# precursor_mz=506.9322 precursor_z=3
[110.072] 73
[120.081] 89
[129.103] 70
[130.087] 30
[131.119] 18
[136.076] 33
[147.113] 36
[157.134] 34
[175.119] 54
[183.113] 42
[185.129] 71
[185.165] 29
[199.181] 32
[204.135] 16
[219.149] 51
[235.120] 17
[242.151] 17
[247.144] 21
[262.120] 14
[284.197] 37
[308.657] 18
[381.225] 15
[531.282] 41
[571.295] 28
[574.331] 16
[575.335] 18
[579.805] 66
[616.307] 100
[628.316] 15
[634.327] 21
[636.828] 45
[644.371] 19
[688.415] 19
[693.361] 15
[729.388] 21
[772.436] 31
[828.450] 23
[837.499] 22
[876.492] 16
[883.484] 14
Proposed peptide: VFNPPSSRPFNTR (prob. 0.90)
PTMs: none
Cleavages seen: 5 of 12
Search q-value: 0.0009
Measured neutral mass: 1517.775 Da
Annotation:
- Imm-F, 120.081
- y1+, 175.119
- a2+, 219.149
- b2+, 247.144
- y9++, 531.282
- y10-NH3++, 571.295
- y10++, 579.805
- y11-NH3++, 628.316
- y5+, 634.327
- y11++, 636.828

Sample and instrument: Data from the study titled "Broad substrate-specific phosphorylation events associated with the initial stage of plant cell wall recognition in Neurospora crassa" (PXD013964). The material is from Neurospora crassa. Sample details: strain: FGSC 2489; genotype: wild type; medium: Vogel's salts, pre-grown on 2% sucrose; treatment: D-xylose; dose: 2 mM; time: 2 minute. For digestion, trypsin was used. Instrument = Q Exactive.